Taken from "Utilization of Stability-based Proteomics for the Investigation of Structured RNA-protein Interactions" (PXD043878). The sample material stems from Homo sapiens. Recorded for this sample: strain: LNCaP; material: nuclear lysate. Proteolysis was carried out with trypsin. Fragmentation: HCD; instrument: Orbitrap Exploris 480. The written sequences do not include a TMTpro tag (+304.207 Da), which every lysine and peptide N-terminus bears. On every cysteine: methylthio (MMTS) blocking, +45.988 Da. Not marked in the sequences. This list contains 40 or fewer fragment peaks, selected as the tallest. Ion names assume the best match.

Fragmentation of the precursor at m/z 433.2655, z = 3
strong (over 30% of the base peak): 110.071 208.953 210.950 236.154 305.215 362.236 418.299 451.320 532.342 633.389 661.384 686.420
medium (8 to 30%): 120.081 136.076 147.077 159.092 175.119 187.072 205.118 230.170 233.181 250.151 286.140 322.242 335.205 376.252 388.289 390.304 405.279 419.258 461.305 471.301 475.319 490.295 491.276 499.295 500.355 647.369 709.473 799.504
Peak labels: immonium H = 110.071, y_1 = 175.119, b_2²⁺ = 250.151, int(GEV) = 286.140, tag ion = 305.215, b_4²⁺ = 335.205, b_1 = 362.236, a_2 = 471.301, b_2 = 499.295, y_4 = 500.355, y_6 = 686.420, y_7 = 799.504
Proposed sequence: GHLGEVLIR 0.99
Molecular formula: C52[13C]7H101N15[15N]2O15 | Calculated monoisotopic mass: 1296.7839 Da | Share of listed intensity explained: 33% | Bonds covered: 6 of 8 | Organism: Homo sapiens | Neutral mass: 1296.775 Da | Peptide ends: one end was not made by the enzyme | Stretches of unproven order: V6-I8